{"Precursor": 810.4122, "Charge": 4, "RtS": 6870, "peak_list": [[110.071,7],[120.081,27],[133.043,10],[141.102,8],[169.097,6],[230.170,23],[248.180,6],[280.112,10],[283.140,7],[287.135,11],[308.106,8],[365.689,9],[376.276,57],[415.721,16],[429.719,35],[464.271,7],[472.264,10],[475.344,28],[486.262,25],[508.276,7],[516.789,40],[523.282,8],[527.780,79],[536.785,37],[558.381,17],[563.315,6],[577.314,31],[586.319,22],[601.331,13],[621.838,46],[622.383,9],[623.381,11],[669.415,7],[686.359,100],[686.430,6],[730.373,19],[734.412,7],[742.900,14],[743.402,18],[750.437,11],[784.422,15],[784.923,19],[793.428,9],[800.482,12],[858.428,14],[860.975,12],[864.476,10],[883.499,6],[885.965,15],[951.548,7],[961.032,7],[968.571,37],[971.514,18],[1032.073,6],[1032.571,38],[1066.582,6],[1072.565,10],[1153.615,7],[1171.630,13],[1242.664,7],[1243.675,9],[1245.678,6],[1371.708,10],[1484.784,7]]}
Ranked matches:
#1 [+229.1629]-AYHEQLTVAEITNAC[+57.0215]FEPANQM[+15.9949]VK[+229.1629] (0.99)
Modified residues: a TMT 6/10/11-plex tag on the N-terminus, carbamidomethylation on C15, oxidation on M22 and a TMT 6/10/11-plex tag on K24; Chemical formula: C136[13C]8H226N34[15N]2O44S2; Explained intensity: 89%; Bonds covered: 18 of 23; Neutral mass: 3237.620 Da
Peak identities: immonium H at 110.07; immonium F at 120.08; immonium C(cam) at 133.04; internal PA-28 at 141.10; internal PA at 169.10; whole tag at 230.17; internal C[+57.0215]F-28 at 280.11; internal PAN at 283.14; internal TNA at 287.14; internal C[+57.0215]F at 308.11; b4^2 at 365.69; y1 at 376.28; b5^2 at 429.72; b2 at 464.27; y2 at 475.34; b6^2 at 486.26; y7-17^2 at 508.28; y7^2 at 516.79; b7-18^2 at 527.78; b7^2 at 536.79; y3-64 at 558.38; b8-18^2 at 577.31; b8^2 at 586.32; b3 at 601.33; b9^2 at 621.84; y3 at 622.38; b10^2 at 686.36; b4 at 730.37; b11^2 at 742.90; b11^2 M+1 at 743.40; y4 at 750.44; b12-18^2 at 784.42; b12-18^2 M+1 at 784.92; b12^2 at 793.43; y5-64 at 800.48; b5 at 858.43; y5 at 864.48; b14^2 at 885.97; y7-64 at 968.57; b6 at 971.51; y7 at 1032.57; b7 at 1072.57; b8-18 at 1153.62; b8 at 1171.63; b9 at 1242.66; b9 M+1 at 1243.68; b10 at 1371.71; b11 at 1484.78

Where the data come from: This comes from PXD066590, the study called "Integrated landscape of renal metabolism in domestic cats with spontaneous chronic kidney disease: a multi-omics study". This sample is of Felis catus origin. Sample details: material: kidney medulla. Protein cleavage by trypsin. MS used: Orbitrap Fusion Lumos.